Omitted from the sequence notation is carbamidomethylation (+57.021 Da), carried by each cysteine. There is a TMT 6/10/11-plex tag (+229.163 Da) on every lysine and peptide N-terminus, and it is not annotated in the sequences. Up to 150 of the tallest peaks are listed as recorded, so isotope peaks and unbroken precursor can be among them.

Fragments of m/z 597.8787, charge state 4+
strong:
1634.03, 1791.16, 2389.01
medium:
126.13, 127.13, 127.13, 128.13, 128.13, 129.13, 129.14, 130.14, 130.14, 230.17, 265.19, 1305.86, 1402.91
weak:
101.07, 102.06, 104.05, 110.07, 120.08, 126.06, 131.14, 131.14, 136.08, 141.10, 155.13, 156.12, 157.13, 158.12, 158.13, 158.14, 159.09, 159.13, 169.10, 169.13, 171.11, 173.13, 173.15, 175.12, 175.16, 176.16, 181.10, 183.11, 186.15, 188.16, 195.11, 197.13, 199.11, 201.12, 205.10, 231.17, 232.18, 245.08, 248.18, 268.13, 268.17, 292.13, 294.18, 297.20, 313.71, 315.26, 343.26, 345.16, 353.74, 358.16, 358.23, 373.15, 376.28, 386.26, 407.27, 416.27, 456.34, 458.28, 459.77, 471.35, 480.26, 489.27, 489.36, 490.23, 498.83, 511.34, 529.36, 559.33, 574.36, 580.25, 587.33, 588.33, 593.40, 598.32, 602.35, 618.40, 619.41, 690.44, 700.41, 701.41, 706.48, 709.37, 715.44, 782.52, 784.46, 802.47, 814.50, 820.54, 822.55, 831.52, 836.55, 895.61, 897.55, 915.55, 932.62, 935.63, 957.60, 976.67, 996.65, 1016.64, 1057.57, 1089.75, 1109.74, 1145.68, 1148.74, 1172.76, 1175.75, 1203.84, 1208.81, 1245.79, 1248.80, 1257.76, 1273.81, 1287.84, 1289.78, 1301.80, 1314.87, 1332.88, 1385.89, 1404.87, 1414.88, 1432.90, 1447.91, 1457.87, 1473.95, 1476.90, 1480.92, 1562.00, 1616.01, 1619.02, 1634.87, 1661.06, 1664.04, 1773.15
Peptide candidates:
1. QMLISLAPPVLTLHLKR	0.90
Mods: only the fixed ones
Elemental formula: C105[13C]8H196N26[15N]2O25S
Error: +0.0 ppm
Matched intensity: 41%
Bonds covered: 14 of 16
Source protein: Ubiquitin carboxyl-terminal hydrolase 16 (USP16, Q9Y5T5)
Location: 683-699
Order taken from the database: H14-K16
Marked peaks: 101.07 imm Q; 104.05 imm M; 110.07 imm H; 126.13 reporter ion; 127.13 reporter ion; 127.13 reporter ion; 128.13 reporter ion; 128.13 reporter ion; 129.13 reporter ion; 129.14 reporter ion; 130.14 reporter ion; 130.14 reporter ion; 131.14 reporter ion; 131.14 reporter ion; 175.12 y1; 230.17 tag ion; 231.17 tag ion isotope; 232.18 tag ion 2nd isotope; 358.23 b1; 489.27 b2; 498.83 y6++; 574.36 a3; 602.35 b3; 715.44 b4; 782.52 y4; 784.46 b5-H2O; 802.47 b5; 895.61 y5; 897.55 b6-H2O; 915.55 b6; 996.65 y6; 1109.74 y7; 1208.81 y8; 1287.84 y9-H2O; 1305.86 y9; 1385.89 y10-NH3; 1402.91 y10; 1473.95 y11

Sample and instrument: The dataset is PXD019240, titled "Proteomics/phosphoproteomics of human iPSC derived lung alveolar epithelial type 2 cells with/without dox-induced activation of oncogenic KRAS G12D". The sample is from Homo sapiens. Protease: trypsin. Mass spectrometer: Q Exactive HF-X. Charge deconvolution was applied to those fragments whose charge was readable.